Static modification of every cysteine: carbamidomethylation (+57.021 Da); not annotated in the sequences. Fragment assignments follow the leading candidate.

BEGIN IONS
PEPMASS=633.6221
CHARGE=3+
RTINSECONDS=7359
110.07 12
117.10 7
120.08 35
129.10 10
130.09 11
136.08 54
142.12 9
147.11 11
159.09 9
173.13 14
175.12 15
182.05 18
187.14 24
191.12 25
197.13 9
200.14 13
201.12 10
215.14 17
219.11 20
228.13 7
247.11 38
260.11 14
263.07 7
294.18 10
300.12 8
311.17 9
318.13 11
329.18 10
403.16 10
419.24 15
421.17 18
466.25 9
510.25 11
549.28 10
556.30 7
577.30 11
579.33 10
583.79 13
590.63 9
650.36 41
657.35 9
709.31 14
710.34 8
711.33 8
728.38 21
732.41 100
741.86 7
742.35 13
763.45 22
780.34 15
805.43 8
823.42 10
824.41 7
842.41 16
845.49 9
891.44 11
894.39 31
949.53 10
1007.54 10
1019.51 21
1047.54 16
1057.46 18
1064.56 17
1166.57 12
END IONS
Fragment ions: 175.12 -> y1, 419.24 -> y3, 556.30 -> y4, 657.35 -> y5, 329.18 -> y5²⁺, 728.38 -> y6, 891.44 -> y7, 1019.51 -> y9, 510.25 -> y9²⁺, 1166.57 -> y10, 583.79 -> y10²⁺, 263.07 -> b2, 780.34 -> b14-H2O²⁺, 110.07 -> H immonium, 120.08 -> F immonium, 136.08 -> Y immonium
Sequence: DM(ox)DNQIFGAYATHPFR (0.99)
PTMs: oxidation on M2
Formula: C84H119N23O26S
Theoretical neutral mass: 1897.8417 Da
Mass error: +1.4 ppm
Matched intensity: 26%
Bonds covered: 9 of 15
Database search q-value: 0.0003
Order not shown by the fragments: D1-M2, D3-I6, G8-A9, P14-F15

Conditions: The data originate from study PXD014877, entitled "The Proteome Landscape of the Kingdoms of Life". The sample: organism: Gallus gallus; fraction: high-pH fraction 7. The peptides result from digestion with trypsin. How were the spectra acquired? On Q Exactive, using HCD.